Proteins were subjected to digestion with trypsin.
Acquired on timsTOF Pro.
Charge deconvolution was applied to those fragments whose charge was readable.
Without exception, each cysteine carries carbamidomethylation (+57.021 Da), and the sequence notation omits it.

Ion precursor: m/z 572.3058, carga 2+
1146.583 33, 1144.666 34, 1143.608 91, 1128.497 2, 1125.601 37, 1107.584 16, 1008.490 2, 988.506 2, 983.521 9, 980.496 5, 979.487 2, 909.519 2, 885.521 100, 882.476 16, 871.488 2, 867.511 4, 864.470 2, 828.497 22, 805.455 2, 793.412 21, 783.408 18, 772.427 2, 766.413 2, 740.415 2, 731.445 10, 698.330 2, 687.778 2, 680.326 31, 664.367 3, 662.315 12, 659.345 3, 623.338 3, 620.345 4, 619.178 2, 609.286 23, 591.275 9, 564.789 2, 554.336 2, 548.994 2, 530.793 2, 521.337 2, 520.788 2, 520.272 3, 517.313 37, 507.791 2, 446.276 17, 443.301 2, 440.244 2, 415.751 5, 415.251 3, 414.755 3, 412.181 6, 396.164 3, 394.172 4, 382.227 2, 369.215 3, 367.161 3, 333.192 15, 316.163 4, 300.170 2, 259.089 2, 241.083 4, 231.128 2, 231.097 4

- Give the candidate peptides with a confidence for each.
    EEGPK(hib)ALWK: high, 90%

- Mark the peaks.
  y(2)+ = 333.19, y(3)+ = 446.28, y(4)+ = 517.31, y(5)+ = 731.45, y(6)+ = 828.50, y(6)++ = 414.76, y(7)+ = 885.52, y(8)++ = 507.79, b(2)+ = 259.09, b(6)+ = 698.33, y(2)-NH3+ = 316.16, b(2)-H2O+ = 241.08, b(5)-H2O+ = 609.29, b(6)-H2O+ = 680.33, b(7)-H2O+ = 793.41, b(8)-H2O+ = 979.49, a(2)+ = 231.10, prec+ = 1143.61, int. LW = 300.17, int. GPK(hib) = 369.22